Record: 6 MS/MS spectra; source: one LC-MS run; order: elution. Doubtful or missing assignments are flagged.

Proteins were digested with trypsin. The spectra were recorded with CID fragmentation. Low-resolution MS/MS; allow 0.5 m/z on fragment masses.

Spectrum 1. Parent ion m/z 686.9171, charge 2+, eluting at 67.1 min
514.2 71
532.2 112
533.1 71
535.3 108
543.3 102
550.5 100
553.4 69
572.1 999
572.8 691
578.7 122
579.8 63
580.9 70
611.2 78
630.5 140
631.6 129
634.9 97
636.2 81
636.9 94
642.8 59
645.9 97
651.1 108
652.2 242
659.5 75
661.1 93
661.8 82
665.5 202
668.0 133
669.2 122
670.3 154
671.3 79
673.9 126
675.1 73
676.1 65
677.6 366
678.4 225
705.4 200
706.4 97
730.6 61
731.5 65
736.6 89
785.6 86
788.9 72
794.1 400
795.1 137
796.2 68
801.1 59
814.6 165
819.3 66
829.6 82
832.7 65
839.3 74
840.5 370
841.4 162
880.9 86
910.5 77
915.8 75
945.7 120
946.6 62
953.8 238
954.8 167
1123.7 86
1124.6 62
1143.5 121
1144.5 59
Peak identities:
840.5 → y8
677.6 → parent-H2O^2+
841.4 → y8 isotope
532.2 → b5
543.3 → y5
1123.7 → y11
829.6 → b8
514.2 → b5-H2O
1124.6 → y11 isotope
730.6 → b7
Matches: {"FTAVLPTVLSPVK with an M+1 precursor": "unlikely, 30%"}

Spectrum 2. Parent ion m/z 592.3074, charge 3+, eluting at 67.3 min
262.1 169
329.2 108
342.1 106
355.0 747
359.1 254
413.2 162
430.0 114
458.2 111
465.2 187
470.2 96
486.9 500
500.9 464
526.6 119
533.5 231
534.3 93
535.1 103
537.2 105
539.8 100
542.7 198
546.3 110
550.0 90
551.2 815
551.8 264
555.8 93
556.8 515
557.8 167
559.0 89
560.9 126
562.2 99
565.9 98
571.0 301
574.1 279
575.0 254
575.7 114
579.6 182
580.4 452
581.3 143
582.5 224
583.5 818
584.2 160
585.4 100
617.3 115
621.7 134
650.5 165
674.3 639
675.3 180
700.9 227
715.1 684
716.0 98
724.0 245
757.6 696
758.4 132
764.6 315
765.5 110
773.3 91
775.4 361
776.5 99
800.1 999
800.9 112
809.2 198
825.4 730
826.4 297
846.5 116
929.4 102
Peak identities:
551.2 → b12^2+
757.6 → b16^2+
674.3 → y6
500.9 → b11^2+
775.4 → y7
571.0 → b13-H2O^2+
724.0 → y14^2+
700.9 → b15^2+
809.2 → y16^2+
465.2 → b10^2+
675.3 → y6 isotope
262.1 → y2
846.5 → y8
617.3 → y5
430.0 → b9^2+
458.2 → b5
329.2 → b4
929.4 → b10
776.5 → y7 isotope
Matches: {"SAAVETVEAAATGELLDK": "confident, 99%"}
Molecular formula: C75H127N19O30; Calculated monoisotopic mass: 1773.8996 Da; Cleavages seen: 10 of 17; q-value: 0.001; Order not fixed by the main ion series: S1-A2, A3-V4, T6-A9, E14-L15, D17-K18

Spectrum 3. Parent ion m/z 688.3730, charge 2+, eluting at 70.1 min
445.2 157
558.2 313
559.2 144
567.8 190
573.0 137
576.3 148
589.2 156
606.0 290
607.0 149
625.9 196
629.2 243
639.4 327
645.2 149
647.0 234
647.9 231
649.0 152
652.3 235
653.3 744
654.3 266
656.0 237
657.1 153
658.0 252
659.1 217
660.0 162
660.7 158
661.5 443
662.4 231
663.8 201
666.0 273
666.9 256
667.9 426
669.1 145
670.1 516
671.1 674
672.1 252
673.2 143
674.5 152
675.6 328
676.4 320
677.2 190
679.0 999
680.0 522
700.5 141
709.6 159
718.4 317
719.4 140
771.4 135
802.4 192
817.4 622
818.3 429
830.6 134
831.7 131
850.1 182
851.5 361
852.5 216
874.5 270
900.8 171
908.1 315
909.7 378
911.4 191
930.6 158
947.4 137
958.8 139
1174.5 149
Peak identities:
679.0 → parent-H2O^2+
817.4 → y7
718.4 → y6
558.2 → b5
930.6 → y8
445.2 → b4
589.2 → y5
1174.5 → y10
559.2 → b5 isotope
719.4 → y6 isotope
Matches: {"LSDEIVETILDK with an M+1 precursor": "possible, 60%"}

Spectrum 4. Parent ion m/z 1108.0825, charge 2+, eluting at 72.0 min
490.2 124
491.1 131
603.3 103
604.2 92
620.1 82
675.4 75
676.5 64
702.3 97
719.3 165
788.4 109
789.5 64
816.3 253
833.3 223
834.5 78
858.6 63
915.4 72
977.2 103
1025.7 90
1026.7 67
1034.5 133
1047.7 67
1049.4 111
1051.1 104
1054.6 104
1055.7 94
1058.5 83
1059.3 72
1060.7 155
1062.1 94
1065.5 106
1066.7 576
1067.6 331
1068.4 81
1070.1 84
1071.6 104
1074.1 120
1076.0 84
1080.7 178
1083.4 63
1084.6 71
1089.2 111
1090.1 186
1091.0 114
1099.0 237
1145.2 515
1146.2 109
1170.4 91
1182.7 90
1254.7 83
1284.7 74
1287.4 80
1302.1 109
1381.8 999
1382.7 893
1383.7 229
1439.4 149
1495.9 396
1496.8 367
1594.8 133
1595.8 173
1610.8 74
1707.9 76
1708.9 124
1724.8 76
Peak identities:
1381.8 → y14
1382.7 → y14 isotope
1495.9 → y15
1496.8 → y15 isotope
816.3 → b7-NH3
833.3 → b7
719.3 → b6
1594.8 → y16
491.1 → y5
490.2 → b4-NH3
788.4 → y8
603.3 → b5-NH3
702.3 → b6-NH3
620.1 → b5
834.5 → b7 isotope
1707.9 → y17
675.4 → y7
1610.8 → b15
1284.7 → y13
789.5 → y8 isotope
Matches: {"QFC[+57.0215]AIVNPPQSAILAIGSAEK with an M+1 precursor": "probable, 95%"}
Molecular formula: C98H160N26O30S; Calculated monoisotopic mass: 2213.1514 Da; Cleavages seen: 9 of 20; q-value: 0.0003; Order not fixed by the main ion series: Q1-A4, P9-I13, G17-K21

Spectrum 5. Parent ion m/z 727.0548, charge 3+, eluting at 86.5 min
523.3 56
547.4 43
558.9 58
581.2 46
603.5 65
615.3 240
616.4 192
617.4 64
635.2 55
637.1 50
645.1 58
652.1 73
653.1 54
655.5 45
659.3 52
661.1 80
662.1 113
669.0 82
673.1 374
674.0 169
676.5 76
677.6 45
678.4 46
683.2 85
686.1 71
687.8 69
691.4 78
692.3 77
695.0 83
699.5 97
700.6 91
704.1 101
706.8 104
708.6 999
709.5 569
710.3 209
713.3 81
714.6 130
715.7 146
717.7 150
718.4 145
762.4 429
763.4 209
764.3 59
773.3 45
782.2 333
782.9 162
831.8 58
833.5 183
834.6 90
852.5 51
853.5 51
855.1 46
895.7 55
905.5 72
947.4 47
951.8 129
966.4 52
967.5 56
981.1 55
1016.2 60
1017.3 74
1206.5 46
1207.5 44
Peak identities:
708.6 → b13^2+
762.4 → y6
673.1 → b12^2+
782.2 → b14^2+
615.3 → y5
763.4 → y6 isotope
833.5 → y7
951.8 → b17^2+
699.5 → b13-H2O^2+
834.6 → y7 isotope
603.5 → b5
1016.2 → b18^2+
852.5 → y15^2+
Matches: {"RFGIESLLEADLAFPELEK with an M+2 precursor": "confident, 99%"}
Molecular formula: C100H157N23O31; Calculated monoisotopic mass: 2176.1416 Da; Cleavages seen: 7 of 18; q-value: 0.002; Order not fixed by the main ion series: R1-I4, S6-L12, P15-L17

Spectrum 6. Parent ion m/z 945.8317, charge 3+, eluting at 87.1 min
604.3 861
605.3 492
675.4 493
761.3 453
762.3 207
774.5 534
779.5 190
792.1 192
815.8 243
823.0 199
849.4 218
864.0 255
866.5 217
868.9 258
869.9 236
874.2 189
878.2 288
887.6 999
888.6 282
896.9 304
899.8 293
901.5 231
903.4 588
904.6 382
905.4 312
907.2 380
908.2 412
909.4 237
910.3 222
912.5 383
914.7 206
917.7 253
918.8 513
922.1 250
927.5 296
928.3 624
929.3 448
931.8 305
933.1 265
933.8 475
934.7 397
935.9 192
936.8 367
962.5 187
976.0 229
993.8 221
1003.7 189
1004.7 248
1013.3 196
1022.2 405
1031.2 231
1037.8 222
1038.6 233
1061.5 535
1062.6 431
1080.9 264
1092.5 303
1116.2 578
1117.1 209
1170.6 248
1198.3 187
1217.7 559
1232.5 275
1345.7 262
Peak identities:
887.6 → y18^2+
604.3 → y6
903.4 → y9
1116.2 → b22^2+
1217.7 → b12
1061.5 → b10
774.5 → y8
675.4 → y7
1062.6 → b10 isotope
1022.2 → y21^2+
904.6 → y9 isotope
936.8 → y19^2+
1080.9 → b21^2+
1004.7 → y10
1031.2 → b20^2+
993.8 → y20^2+
849.4 → b8
962.5 → b9
Matches: {"VSEALEYGLVGVNEGLISTEVAPFGGVK with an M+1 precursor": "probable, 90%"}
Molecular formula: C128H204N30O42; Calculated monoisotopic mass: 2833.4749 Da; Cleavages seen: 10 of 27; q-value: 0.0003; Order not fixed by the main ion series: V1-Y7, G11-V12, N13-S18, P23-K28